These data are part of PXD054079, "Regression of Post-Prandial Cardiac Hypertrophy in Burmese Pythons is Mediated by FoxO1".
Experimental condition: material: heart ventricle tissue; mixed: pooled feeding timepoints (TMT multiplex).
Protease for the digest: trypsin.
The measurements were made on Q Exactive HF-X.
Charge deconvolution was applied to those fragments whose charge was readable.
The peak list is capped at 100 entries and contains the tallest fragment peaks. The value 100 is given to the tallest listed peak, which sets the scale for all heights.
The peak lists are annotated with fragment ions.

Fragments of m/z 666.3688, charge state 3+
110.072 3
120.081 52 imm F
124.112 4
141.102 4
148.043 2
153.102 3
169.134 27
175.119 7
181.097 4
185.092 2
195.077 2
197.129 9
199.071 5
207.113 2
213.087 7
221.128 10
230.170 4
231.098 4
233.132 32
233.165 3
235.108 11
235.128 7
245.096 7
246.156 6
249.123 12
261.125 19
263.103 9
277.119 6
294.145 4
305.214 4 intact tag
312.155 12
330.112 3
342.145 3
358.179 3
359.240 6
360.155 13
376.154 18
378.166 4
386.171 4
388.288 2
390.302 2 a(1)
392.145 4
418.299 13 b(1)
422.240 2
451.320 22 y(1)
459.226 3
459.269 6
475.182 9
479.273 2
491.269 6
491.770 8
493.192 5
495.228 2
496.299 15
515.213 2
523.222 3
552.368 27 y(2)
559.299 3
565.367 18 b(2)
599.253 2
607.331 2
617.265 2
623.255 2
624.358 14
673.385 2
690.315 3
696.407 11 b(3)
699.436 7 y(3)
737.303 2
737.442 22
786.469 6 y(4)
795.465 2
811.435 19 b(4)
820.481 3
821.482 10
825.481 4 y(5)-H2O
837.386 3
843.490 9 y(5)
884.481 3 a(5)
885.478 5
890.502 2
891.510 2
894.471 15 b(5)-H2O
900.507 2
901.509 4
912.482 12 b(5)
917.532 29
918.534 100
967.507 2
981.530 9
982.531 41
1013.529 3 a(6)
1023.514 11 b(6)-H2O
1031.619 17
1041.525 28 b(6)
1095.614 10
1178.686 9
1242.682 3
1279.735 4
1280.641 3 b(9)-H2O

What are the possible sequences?
[+304.2071]-IFMDTELGSFTK[+304.2071] (prob. 99%)